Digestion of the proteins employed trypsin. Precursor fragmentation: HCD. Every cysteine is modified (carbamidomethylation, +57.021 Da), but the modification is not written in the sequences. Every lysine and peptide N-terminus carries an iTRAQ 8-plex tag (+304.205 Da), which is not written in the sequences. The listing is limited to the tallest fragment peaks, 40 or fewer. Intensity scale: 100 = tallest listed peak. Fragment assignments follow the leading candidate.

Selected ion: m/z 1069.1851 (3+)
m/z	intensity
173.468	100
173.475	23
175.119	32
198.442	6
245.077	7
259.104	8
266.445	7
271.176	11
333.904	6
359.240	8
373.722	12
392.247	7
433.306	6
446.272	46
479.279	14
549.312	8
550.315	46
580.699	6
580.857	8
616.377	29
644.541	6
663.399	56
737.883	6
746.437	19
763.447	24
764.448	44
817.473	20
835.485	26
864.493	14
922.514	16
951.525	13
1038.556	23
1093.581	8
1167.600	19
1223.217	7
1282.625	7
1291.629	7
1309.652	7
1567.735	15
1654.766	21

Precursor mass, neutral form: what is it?
(m/z − 1.00728) × 3 = 3204.533 Da.

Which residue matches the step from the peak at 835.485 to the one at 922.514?
A difference of 87.029 is observed; it matches serine (S), residue mass 87.032.

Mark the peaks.
y1 (175.119) | y3 (359.240) | y4 (446.272) | y6 (616.377) | y7 (763.447) | y8 (864.493) | y9 (951.525) | y10 (1038.556) | y11 (1167.600) | y12 (1282.625) | y15 (1567.735) | y16 (1654.766) | b1 (392.247) | b2 (479.279) | b3 (550.315) | b4 (663.399) | b5 (764.448) | b6 (835.485) | b7 (922.514) | b9 (1093.581) | b11 (1309.652) | y2-NH3 (271.176) | b5-H2O (746.437) | b6-H2O (817.473) | int DE (245.077) | int SGN (259.104)

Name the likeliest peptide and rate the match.
* SSALTASGNTDELSGNNDESSTFGISALR: 99%

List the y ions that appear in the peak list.
y1, y3, y4, y6, y7, y8, y9, y10, y11, y12, y15 and y16.

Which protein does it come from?
Actin-related protein 2/3 complex subunit 1 (ARC40, P38328), residues 302 to 330.

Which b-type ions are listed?
b1, b2, b3, b4, b5, b6, b7, b9 and b11.

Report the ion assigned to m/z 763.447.
m/z 763.447 represents y7, namely the last 7 residues (FGISALR), charge 1+.